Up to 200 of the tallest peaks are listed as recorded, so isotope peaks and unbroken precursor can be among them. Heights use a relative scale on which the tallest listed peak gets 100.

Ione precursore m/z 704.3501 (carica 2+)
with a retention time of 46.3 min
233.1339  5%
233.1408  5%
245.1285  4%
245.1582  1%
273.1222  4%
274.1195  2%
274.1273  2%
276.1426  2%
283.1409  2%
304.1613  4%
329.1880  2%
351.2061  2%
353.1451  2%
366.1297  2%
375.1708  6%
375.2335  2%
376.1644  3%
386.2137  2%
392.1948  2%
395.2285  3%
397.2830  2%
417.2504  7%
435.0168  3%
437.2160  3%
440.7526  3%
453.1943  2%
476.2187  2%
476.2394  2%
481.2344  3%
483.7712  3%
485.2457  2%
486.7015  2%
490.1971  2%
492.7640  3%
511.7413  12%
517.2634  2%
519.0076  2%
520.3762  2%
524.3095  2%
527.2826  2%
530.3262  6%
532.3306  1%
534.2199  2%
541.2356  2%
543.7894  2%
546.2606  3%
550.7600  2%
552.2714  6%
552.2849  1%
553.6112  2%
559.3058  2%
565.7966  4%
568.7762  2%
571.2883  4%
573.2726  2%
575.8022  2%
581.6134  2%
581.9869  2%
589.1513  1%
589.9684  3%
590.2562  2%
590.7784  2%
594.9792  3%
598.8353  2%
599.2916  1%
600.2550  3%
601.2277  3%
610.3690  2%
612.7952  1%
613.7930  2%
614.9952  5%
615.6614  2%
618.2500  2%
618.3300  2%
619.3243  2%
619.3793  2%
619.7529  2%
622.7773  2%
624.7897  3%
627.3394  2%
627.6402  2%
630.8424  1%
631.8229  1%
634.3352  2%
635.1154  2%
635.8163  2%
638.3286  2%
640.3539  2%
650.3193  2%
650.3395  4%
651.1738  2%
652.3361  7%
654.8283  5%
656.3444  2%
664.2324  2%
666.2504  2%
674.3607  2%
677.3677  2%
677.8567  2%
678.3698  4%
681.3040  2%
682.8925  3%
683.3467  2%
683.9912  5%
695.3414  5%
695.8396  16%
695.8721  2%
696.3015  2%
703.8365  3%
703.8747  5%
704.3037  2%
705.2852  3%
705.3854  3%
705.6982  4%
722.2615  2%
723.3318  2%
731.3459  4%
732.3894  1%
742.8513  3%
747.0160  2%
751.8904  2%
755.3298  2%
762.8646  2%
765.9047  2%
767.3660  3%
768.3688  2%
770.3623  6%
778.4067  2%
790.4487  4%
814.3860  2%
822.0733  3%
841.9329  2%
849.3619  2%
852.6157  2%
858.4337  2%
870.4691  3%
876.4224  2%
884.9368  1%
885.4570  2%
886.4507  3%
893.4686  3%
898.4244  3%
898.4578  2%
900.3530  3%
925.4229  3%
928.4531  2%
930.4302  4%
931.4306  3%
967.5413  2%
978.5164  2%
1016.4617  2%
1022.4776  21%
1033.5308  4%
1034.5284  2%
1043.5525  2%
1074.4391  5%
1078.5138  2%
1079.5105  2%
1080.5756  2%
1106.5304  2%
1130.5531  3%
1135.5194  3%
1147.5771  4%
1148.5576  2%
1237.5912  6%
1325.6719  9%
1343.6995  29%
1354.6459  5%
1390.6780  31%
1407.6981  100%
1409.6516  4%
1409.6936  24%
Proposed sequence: M[Oxidation]INDQLM[Oxidation]LLER, probability 90%
Mods: oxidation on M1 and oxidation on M7; Theoretical neutral mass: 1406.6898 Da; Matched intensity: 28%; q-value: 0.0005; Protein match: Aminopeptidase NAALADL1 (NAALADL1, A6QPB7); Order not shown by the fragments: E10-R11
Fragment ions: 233.13 a2, 304.16 y2, 375.17 b3, 417.25 y3, 490.20 b4, 517.26 y8²⁺, 530.33 y4, 590.26 a5, 598.84 y10-CH4SO²⁺, 600.26 b5-H2O, 601.23 b5-NH3, 618.25 b5, 630.84 y10²⁺, 677.37 y5, 695.34 parent-H2O²⁺, 695.84 parent-NH3²⁺, 731.35 b6, 790.45 y6, 1033.53 y8, 1034.53 y8 13C, 1130.55 y9-NH3, 1147.58 y9, 1407.70 parent

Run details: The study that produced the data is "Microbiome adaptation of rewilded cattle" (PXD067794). This sample is of Bos taurus origin. Experimental condition: material: feces; setting: rewilded free-ranging herd, forest and coastal foraging; extract: microbial cell protein, in-gel tryptic digest. For digestion, trypsin was used. Data were collected on timsTOF Pro.